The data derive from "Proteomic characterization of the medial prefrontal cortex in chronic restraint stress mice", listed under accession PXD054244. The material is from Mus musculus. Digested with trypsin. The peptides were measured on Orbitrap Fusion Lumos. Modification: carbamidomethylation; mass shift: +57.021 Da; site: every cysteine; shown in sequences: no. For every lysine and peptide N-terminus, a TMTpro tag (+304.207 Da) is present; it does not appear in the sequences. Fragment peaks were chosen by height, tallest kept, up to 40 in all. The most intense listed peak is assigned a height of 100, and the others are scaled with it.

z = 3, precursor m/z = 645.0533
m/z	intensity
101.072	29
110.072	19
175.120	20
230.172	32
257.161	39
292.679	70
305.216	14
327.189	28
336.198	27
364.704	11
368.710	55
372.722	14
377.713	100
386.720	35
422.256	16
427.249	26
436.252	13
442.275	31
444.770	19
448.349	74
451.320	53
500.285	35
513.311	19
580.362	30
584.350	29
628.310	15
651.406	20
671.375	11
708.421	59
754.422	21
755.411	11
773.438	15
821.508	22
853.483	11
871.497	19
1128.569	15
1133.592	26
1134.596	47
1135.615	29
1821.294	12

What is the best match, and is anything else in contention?
HAASTVQILGAEK
Posterior probability: 99%
Could also be: none found

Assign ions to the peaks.
451.320 [y1+ +K], 580.362 [y2+ +E], 651.406 [y3+ +A], 708.421 [y4+ +G], 821.508 [y5+ +L], 442.275 [b1+ +H], 513.311 [b2+ +A], 257.161 [b2++], 584.350 [b3+ +A], 292.679 [b3++], 671.375 [b4+ +S], 336.198 [b4++], 386.720 [b5++ +T], 871.497 [b6+ +V], 436.252 [b6++], 500.285 [b7++ +Q], 327.189 [b4-H2O++], 754.422 [b5-H2O+], 377.713 [b5-H2O++], 853.483 [b6-H2O+], 427.249 [b6-H2O++], 101.072 [imm. Q], 110.072 [imm. H], 305.216 [cleaved tag]

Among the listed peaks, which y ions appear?
y1, y2, y3, y4 and y5.

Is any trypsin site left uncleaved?
No missed cleavages.

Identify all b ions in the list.
b1, b2, b3, b4, b5, b6 and b7.

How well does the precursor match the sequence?
The calculated m/z comes out at 645.0503, for an error of +4.7 ppm.